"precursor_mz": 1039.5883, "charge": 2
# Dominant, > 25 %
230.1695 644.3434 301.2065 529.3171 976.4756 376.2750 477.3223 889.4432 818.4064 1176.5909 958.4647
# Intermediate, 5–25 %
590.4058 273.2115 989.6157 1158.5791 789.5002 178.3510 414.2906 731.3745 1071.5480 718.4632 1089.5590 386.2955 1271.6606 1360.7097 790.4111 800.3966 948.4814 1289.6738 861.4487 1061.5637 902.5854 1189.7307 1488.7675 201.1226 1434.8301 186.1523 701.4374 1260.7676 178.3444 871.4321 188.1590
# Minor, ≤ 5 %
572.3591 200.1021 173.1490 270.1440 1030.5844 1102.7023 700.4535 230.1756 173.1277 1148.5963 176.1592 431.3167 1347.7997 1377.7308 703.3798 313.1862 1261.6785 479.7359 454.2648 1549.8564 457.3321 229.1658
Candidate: [TMT6plex]-AIDDSSASISLAQLTK[TMT6plex] (confidence 0.99)
Molecular formula: C84[13C]8H158N20[15N]2O31
Theoretical neutral mass: 2077.1672 Da
Precursor error: -2.5 ppm
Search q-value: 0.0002
Organism: Homo sapiens
Peak annotations: int. SI-CO at 173.1277; int. AQ at 200.1021; int. SI at 201.1226; whole tag at 230.1695; a1 at 273.2115; b1 at 301.2065; int. LAQ at 313.1862; y1 at 376.2750; a2 at 386.2955; b2 at 414.2906; y2 at 477.3223; b3 at 529.3171; y3 at 590.4058; b4 at 644.3434; y4-H2O at 700.4535; y4-NH3 at 701.4374; a5 at 703.3798; y4 at 718.4632; b5 at 731.3745; y5 at 789.5002; a6 at 790.4111; b6-H2O at 800.3966; b6 at 818.4064; a7 at 861.4487; b7-H2O at 871.4321; b7 at 889.4432; y6 at 902.5854; a8 at 948.4814; b8-H2O at 958.4647; b8 at 976.4756; y7 at 989.6157; p-H2O^2+ at 1030.5844; a9 at 1061.5637; b9-H2O at 1071.5480; b9 at 1089.5590; y8 at 1102.7023; a10 at 1148.5963; b10-H2O at 1158.5791; b10 at 1176.5909; y9 at 1189.7307; y10 at 1260.7676; a11 at 1261.6785; b11-H2O at 1271.6606; b11 at 1289.6738; y11 at 1347.7997; b12 at 1360.7097; y12 at 1434.8301; b13 at 1488.7675; y13 at 1549.8564

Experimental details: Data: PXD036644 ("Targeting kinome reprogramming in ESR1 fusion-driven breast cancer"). Species in the dataset: Homo sapiens and Mus musculus. Sample details: material: patient-derived xenograft tumor; clinical group: ER-positive breast cancer; fraction: 05. Proteins were subjected to digestion with trypsin. Instrument used: LTQ Orbitrap. Fragmentation used: HCD.